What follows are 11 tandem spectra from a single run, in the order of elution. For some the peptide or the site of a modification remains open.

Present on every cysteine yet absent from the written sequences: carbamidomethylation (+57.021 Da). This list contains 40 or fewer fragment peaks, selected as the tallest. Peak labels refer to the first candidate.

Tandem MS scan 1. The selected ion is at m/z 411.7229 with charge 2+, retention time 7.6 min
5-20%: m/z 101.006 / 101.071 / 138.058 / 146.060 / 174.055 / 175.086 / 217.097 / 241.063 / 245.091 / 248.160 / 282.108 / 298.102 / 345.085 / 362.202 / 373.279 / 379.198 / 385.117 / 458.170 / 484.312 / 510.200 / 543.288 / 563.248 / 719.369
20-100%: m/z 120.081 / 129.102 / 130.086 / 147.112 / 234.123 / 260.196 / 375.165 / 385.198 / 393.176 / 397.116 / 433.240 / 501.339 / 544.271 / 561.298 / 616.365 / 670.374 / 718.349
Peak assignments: no assignments
Call: unknown

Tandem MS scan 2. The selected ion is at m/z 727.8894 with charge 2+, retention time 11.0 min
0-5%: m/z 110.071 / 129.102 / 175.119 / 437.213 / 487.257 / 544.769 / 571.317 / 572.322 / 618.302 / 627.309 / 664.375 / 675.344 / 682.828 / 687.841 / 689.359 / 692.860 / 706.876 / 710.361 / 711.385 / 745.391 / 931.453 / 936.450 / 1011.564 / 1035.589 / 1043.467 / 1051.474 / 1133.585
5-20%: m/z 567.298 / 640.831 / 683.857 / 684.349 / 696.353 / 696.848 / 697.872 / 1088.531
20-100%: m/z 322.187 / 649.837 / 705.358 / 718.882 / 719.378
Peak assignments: no assignments
Call: no confident match

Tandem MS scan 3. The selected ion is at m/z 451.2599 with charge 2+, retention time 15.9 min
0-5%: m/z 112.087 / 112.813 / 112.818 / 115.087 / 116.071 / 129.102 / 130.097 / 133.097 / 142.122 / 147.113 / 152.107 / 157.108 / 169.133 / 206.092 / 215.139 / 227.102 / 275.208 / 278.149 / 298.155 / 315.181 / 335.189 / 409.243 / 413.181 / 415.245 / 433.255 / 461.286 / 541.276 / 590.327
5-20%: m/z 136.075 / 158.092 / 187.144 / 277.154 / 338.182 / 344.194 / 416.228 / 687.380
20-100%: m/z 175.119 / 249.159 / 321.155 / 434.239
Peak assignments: {"147.113": "y1", "275.208": "y2", "461.286": "y3", "590.327": "y4", "687.380": "y5", "344.194": "y5^2", "215.139": "b2", "129.102": "y1-18", "335.189": "y5-18^2", "187.144": "a2"}
Call: LTPEWKK 85% / other 15%
Precursor mass error: -1.8 ppm

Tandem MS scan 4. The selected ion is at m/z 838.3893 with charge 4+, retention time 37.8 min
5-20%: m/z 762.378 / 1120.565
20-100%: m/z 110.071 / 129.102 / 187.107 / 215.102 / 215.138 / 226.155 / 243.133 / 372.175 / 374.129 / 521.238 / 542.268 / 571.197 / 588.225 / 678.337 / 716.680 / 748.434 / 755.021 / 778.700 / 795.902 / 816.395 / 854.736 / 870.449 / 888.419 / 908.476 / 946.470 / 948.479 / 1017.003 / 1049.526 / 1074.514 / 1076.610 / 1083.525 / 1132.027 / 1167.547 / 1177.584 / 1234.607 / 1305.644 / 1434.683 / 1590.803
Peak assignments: no assignments
Call: unassigned
Several fragments fit a peptide of similar m/z: LEEAGGATSVQIEMNK (2+), giving b2 243.133, b3 372.175, y4 521.238, y6 762.378, y8 948.479, y9 1049.526, y10 1120.565, y11 1177.584, y12 1234.607, y13 1305.644, y14 1434.683

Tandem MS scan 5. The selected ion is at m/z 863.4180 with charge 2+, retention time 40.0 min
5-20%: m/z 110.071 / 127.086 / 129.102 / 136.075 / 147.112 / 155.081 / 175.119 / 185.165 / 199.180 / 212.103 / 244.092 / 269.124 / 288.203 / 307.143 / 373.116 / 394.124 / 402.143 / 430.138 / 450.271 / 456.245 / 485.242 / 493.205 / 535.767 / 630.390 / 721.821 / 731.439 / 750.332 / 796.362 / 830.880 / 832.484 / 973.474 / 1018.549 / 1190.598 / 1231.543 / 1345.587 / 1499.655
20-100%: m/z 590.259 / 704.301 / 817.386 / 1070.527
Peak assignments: no assignments
Call: unidentified

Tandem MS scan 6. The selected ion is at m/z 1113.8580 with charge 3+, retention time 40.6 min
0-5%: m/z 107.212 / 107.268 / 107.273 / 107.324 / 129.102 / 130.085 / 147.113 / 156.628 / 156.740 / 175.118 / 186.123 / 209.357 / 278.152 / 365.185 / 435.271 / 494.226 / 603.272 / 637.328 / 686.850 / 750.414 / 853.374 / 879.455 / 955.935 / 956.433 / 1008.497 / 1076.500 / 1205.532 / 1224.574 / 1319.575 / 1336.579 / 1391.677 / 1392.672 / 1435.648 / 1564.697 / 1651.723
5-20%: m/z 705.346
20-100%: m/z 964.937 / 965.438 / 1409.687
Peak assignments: no assignments
Call: unassigned

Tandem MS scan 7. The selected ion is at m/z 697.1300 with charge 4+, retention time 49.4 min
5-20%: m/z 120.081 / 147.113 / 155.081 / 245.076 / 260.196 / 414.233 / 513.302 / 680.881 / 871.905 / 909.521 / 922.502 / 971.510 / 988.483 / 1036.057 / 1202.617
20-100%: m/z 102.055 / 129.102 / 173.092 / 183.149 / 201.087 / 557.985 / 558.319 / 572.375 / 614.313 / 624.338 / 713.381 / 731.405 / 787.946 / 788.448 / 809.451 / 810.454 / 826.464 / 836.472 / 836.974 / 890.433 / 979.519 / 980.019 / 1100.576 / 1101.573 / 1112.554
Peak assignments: no assignments
Call: unidentified

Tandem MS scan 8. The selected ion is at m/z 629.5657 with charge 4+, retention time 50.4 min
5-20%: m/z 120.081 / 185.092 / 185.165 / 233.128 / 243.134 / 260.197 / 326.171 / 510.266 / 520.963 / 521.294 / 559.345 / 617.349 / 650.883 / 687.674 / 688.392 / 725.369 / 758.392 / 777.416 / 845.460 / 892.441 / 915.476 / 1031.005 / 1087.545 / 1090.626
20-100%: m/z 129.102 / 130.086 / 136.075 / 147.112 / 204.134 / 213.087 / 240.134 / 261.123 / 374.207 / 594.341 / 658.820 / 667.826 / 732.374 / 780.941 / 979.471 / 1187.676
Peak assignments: no assignments
Call: none found

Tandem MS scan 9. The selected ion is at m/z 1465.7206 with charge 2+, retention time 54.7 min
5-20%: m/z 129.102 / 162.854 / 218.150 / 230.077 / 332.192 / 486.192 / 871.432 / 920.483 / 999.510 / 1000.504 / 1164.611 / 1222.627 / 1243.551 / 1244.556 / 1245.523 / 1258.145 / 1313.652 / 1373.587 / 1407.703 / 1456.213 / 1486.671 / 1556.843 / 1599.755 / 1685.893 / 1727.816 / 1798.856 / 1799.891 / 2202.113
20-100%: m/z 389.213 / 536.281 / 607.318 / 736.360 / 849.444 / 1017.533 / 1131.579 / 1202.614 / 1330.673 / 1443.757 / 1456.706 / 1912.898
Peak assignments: no assignments
Call: not identified

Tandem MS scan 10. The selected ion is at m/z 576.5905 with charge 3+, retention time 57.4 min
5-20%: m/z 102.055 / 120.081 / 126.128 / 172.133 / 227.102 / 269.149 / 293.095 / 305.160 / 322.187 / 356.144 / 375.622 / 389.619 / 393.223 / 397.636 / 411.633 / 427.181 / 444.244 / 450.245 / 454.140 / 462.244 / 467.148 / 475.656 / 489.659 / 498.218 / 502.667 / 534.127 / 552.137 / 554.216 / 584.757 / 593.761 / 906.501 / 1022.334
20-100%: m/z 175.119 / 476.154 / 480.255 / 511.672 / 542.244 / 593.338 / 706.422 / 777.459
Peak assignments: no assignments
Call: not identified

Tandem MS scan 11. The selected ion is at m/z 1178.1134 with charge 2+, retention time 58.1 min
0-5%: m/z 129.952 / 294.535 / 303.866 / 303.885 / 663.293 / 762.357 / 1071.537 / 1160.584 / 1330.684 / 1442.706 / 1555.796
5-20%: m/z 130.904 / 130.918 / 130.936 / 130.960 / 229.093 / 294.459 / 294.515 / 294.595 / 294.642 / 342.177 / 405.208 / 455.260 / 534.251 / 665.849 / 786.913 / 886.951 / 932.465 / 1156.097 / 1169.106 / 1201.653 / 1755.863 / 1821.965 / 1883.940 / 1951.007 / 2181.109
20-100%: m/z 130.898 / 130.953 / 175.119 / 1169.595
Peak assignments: no assignments
Call: none found

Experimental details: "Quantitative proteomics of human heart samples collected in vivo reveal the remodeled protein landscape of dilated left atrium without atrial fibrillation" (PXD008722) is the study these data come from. Taxonomy: Homo sapiens. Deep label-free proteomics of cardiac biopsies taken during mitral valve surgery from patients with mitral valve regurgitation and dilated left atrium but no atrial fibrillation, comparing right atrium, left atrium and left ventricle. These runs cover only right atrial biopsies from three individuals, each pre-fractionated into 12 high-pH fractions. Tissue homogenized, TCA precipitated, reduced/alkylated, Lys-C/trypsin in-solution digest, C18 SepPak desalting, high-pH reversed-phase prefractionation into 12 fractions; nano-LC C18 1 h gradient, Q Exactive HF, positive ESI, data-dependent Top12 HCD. Recorded for this sample: material: right atrium biopsy; clinical group: mitral valve regurgitation; fraction: 12. The proteins were cleaved with trypsin. Fragmentation was carried out by HCD.